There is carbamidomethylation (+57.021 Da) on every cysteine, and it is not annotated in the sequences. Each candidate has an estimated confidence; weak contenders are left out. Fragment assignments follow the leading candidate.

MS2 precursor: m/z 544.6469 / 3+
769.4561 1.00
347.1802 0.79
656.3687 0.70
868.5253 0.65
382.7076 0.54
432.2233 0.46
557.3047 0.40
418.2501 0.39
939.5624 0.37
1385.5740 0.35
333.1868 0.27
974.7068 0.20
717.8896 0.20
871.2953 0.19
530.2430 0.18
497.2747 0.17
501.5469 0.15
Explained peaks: 382.7076 = b7²⁺, 557.3047 = y5, 656.3687 = y6, 769.4561 = y7, 868.5253 = y8, 939.5624 = y9
Interpretation: KQEGLHAVIVEVGPR
Estimated probability: 90%
Mods: none
Molecular formula: C72H122N22O21
Mass error: +2.1 ppm
Matched intensity: 52%
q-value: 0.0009
Neutral mass: 1630.919 Da
Stretches of unproven order: K1-H6, E11-R15

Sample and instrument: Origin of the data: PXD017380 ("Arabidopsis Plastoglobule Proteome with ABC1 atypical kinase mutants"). Source organism: Arabidopsis thaliana. Recorded for this sample: strain: Col-0; time: 2.5 weeks growth; medium: soil, 16 hour photoperiod. Enzymatic digestion was performed using trypsin. Spectra were acquired on Q Exactive.